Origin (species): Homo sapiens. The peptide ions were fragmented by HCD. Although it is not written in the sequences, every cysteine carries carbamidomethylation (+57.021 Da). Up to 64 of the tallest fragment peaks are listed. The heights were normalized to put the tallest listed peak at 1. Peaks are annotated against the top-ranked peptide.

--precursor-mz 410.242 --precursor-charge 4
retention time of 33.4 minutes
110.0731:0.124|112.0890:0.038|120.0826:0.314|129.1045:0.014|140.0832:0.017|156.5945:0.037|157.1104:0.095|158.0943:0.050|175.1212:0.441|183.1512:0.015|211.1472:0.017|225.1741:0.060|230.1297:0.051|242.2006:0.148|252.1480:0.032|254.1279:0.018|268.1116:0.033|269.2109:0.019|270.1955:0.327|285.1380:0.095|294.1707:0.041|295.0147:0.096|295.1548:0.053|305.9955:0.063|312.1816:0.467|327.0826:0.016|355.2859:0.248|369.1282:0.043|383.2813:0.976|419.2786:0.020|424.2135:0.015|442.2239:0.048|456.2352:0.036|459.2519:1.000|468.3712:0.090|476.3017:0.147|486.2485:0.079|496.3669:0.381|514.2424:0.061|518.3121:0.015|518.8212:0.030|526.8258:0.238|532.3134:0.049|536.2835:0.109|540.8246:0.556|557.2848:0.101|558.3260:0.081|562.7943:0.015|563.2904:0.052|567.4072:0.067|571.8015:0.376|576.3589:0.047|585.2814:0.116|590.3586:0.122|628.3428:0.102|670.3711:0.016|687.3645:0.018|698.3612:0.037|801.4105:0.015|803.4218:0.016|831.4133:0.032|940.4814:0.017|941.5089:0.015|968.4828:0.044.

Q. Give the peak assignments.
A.
ion	m/z
y1+ +R	175.1212
y2+ +H	312.1816
y2++	156.5945
y3+ +F	459.2519
y3++	230.1297
y4+ +V	558.3260
y5+ +E	687.3645
y6+ +N	801.4105
y8++ +NR	536.2835
y9++ +A	571.8015
y10++ +L	628.3428
b2+ +RI	270.1955
b3+ +L	383.2813
b4+ +L	496.3669
b5+ +A	567.4072
b7++ +NR	419.2786
b8++ +N	476.3017
b9++ +E	540.8246
b10++ +V	590.3586
y1-H2O+	157.1104
y1-NH3+	158.0943
y2-H2O+	294.1707
y2-NH3+	295.1548
y3-NH3+	442.2239
y7-NH3+	940.4814
y9-H2O++	562.7943
y9-NH3++	563.2904
b9-NH3++	532.3134
a2+	242.2006
a3+	355.2859
a4+	468.3712
int FH	285.1380
int ANRN	456.2352
int NRNE	514.2424
immonium H	110.0731
immonium R-NH3	112.0890
immonium F	120.0826

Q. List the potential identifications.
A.
* RILLANRNEVFHR	99%

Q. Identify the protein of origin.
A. Glutaryl-CoA dehydrogenase, mitochondrial (GCDH, Q92947), residues 82 to 94.

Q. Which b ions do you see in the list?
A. b2, b3, b4, b5, b7, b8, b9 and b10.

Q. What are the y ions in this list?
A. y1, y2, y3, y4, y5, y6, y8, y9 and y10.